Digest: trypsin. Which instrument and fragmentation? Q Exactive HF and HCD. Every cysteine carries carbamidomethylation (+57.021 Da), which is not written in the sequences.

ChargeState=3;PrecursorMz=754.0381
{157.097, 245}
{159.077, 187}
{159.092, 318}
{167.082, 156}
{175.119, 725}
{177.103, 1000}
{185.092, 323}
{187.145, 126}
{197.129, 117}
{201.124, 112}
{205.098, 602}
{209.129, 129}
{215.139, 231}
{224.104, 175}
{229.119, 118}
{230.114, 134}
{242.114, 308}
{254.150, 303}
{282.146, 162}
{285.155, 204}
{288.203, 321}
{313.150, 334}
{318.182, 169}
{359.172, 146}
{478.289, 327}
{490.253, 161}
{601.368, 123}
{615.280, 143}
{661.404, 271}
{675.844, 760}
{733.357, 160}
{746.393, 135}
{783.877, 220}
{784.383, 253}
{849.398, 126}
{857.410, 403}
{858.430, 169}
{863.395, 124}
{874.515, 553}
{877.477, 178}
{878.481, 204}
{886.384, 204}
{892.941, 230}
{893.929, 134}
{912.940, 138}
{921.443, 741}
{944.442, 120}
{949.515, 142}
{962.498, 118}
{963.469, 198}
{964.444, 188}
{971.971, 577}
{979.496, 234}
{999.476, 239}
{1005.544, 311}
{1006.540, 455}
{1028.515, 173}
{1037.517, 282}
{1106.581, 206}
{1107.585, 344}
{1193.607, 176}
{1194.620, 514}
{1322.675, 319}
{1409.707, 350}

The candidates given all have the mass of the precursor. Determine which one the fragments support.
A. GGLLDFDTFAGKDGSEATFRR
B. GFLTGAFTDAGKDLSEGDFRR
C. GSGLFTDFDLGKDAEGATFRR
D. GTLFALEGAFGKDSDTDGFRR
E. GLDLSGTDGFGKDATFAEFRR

Answer: B
A count of matched b and y ions gives 2 for A, 14 for B, 2 for C, 5 for D and 2 for E.

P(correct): 99%
Fragment annotation:
m/z 159.077: int(TG)
m/z 175.119: y1
m/z 177.103: a2
m/z 187.145: int(LT-CO)
m/z 197.129: int(LT-H2O)
m/z 201.124: int(LS)
m/z 205.098: b2
m/z 215.139: int(LT)
m/z 229.119: int(DL)
m/z 230.114: int(TGA)
m/z 318.182: b3
m/z 478.289: y3
m/z 490.253: y8++
m/z 675.844: y12++
m/z 733.357: y13++
m/z 783.877: y14++
m/z 784.383: y14++ 13C
m/z 857.410: y15++
m/z 892.941: y16++
m/z 912.940: y17-NH3++
m/z 921.443: y17++
m/z 971.971: y18++
m/z 979.496: y8
m/z 1028.515: y19++